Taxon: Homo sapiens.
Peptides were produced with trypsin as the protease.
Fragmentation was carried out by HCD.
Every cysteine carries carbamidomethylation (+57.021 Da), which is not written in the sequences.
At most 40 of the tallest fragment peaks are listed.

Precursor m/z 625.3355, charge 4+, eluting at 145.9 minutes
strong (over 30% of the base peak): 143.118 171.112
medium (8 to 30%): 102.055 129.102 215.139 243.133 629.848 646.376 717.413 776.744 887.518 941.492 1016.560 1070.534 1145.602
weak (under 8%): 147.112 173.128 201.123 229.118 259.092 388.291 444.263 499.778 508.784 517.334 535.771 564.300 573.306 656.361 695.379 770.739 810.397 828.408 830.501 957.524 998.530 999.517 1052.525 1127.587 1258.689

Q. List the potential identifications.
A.
1) AVEDGIKVADLELEEGLAEEKLK	0.99

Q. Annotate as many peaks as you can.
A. y1 = 147.112, y3 = 388.291, y4 = 517.334, y5 = 646.376, y6 = 717.413, y7 = 830.501, y8 = 887.518, y8++ = 444.263, y9 = 1016.560, y9++ = 508.784, y10 = 1145.602, y10++ = 573.306, y11 = 1258.689, y11++ = 629.848, y17++ = 957.524, y21+++ = 776.744, b2 = 171.112, y1-H2O = 129.102, y9-H2O++ = 499.778, y10-H2O = 1127.587, y10-H2O++ = 564.300, a2 = 143.118, int VE-CO = 201.123, int LE-CO = 215.139, int VE = 229.118, int LE = 243.133, int EE = 259.092, immonium E = 102.055

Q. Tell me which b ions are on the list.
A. b2.

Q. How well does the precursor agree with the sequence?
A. Error -1.4 ppm vs. calculated m/z 625.3364.

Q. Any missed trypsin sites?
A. Count: 2. Location: after K7 and K21.

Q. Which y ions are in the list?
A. y1, y3, y4, y5, y6, y7, y8, y9, y10, y11, y17 and y21.